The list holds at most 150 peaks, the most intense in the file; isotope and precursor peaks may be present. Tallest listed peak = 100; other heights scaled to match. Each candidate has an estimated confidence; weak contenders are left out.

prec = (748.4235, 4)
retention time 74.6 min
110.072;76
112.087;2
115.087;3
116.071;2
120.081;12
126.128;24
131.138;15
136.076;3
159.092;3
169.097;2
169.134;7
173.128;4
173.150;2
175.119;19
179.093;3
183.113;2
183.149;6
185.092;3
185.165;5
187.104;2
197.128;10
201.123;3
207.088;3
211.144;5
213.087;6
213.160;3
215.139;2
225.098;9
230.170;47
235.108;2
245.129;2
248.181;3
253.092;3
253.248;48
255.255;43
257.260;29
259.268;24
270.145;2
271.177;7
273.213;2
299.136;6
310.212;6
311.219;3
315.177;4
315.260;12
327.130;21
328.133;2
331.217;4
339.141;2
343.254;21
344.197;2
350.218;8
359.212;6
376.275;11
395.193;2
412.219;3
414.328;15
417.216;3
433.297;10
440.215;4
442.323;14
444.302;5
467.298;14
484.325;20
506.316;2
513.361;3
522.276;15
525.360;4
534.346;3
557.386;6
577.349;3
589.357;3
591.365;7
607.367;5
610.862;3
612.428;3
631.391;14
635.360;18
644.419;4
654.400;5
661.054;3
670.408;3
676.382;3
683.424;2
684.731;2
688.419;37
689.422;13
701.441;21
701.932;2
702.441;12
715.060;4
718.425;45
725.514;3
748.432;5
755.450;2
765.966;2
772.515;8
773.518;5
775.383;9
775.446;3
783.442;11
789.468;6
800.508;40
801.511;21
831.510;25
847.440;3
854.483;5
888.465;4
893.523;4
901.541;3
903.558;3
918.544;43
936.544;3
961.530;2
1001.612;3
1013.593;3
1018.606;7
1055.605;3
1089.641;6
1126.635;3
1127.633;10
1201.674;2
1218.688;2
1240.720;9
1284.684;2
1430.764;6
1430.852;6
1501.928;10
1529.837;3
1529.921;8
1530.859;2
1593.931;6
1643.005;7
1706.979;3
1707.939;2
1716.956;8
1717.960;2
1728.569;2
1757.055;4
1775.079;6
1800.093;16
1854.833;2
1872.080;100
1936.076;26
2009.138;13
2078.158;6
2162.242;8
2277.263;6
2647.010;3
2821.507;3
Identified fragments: 175.119 -> y1 +R, 484.325 -> y4 +PVI, 631.391 -> y5 +F, 718.425 -> y6 +S, 831.510 -> y7 +I, 918.544 -> y8 +S, 1055.605 -> y9 +H, 1201.674 -> y22^2, 343.254 -> b1 +(+229.16)-L, 442.323 -> b2 +V, 589.357 -> b3 +M(+15.99), 847.440 -> b5 +EE, 1593.931 -> b12, 1936.076 -> b16, 271.177 -> y2-NH3, 467.298 -> y4-NH3, 525.360 -> b3-CH4SO, 654.400 -> b4-CH4SO, 783.442 -> b5-CH4SO, 854.483 -> b6-CH4SO, 1430.852 -> b11-CH4SO, 1529.921 -> b12-CH4SO, 1643.005 -> b13-CH4SO, 1757.055 -> b15-CH4SO, 1872.080 -> b16-CH4SO, 2009.138 -> b17-CH4SO, 315.260 -> a1, 414.328 -> a2, 310.212 -> int PLV, 344.197 -> int FPV, 110.072 -> immonium H, 112.087 -> immonium R-NH3, 120.081 -> immonium F, 230.170 -> cleaved tag, 126.128 -> reporter ion, 131.138 -> reporter ion, 311.219 -> int PLV 13C
Top candidate: (+229.16)-LVM(+15.99)EEAPLRPLVLGGDHSISFPVIR
ID confidence: confident, 99%
Alternatives: -
Modifications: a TMT 6/10/11-plex tag on the N-terminus and oxidation on M3 | Theoretical neutral mass: 2989.6626 Da | Backbone bonds with an ion: 12 of 24 | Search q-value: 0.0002 | Protein: arginase (KIW84_076429, A0A9D4VY69) | Location: 141-165 | Species: Pisum sativum | Precursor neutral mass: 2989.665 Da | Order not shown by the fragments: A6-V12, L13-D16, P22-I24

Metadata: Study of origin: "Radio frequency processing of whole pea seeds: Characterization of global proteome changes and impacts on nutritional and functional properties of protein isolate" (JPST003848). The biological material was derived from Lathyrus oleraceus subsp. oleraceus. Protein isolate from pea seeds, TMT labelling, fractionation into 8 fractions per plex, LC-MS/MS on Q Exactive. Recorded for this sample: material: seed protein isolate. Protein cleavage by trypsin. Data were collected on Q Exactive.